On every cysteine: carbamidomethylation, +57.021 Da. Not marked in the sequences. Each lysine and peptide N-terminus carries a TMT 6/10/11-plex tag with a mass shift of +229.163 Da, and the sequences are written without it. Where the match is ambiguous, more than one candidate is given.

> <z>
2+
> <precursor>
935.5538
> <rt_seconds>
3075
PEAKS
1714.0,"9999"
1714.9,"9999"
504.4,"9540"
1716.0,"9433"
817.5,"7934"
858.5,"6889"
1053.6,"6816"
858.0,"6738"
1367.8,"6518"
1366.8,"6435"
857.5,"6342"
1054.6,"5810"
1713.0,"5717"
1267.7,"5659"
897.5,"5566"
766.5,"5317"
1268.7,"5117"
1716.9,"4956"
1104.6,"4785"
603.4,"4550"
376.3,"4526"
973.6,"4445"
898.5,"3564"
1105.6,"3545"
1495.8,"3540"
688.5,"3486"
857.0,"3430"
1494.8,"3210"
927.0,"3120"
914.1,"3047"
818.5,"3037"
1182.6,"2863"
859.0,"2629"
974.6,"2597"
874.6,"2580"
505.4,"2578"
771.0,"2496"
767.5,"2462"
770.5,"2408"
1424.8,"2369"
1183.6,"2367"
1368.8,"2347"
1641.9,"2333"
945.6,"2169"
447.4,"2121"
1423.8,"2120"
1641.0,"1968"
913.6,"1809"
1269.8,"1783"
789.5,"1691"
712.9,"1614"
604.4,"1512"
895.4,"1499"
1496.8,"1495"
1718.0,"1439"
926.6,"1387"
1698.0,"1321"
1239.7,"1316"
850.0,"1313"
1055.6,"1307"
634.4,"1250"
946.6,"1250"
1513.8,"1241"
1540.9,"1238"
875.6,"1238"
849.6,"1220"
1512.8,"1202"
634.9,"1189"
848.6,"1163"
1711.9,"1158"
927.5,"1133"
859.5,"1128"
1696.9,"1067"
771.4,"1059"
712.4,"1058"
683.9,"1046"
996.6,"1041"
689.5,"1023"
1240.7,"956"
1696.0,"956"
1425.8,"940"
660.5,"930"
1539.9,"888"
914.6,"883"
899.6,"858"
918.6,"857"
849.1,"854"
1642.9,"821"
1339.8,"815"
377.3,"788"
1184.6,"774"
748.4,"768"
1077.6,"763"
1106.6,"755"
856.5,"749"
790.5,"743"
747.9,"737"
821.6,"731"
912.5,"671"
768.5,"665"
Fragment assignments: y1 376.3, y1+i 377.3, y2 447.4, y3 504.4, y3+i 505.4, y4 603.4, y4+i 604.4, b7^2 634.4, a2 660.5, b8^2 683.9, b2 688.5, b2+i 689.5, b9^2 712.4, b10^2 747.9, y5-H2O 748.4, y5 766.5, y5+i 767.5, y10^2 770.5, a3 789.5, b3 817.5, b3+i 818.5, b4-H2O 856.5, b4-NH3 857.5, b4 874.6, b4+i 875.6, y6 897.5, y6+i 898.5, precursor-H2O^2 927.0, a5 945.6, b5 973.6, b5+i 974.6, y7 996.6, y8 1053.6, y8+i 1054.6, b6 1104.6, b6+i 1105.6, y9 1182.6, y9+i 1183.6, a7 1239.7, b7 1267.7, b7+i 1268.7, b8 1366.8, b8+i 1367.8, b9 1423.8, b9+i 1424.8, b10 1494.8, b10+i 1495.8, y10 1539.9
Candidate sequences:
- TKEGVMYVGAK: secure, 99%
Molecular formula: C76[13C]12H147N16[15N]3O22S
Monoisotopic mass: 1869.1002 Da
Mass error: -3.8 ppm
Share of listed intensity explained: 58%
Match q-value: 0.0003
Measured neutral mass: 1869.093 Da
Order not fixed by the main ion series: none

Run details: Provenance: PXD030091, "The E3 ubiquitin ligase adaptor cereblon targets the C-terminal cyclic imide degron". Species listed for the study: Homo sapiens and Bos taurus. Conditions of this sample: material: eye lens; extract: tryptic peptides, high-pH reversed-phase fraction; fraction: 4. The peptides come from proteins digested with trypsin. These are CID spectra acquired on Orbitrap Fusion Lumos. MS2 resolution: low (0.5 m/z tolerance).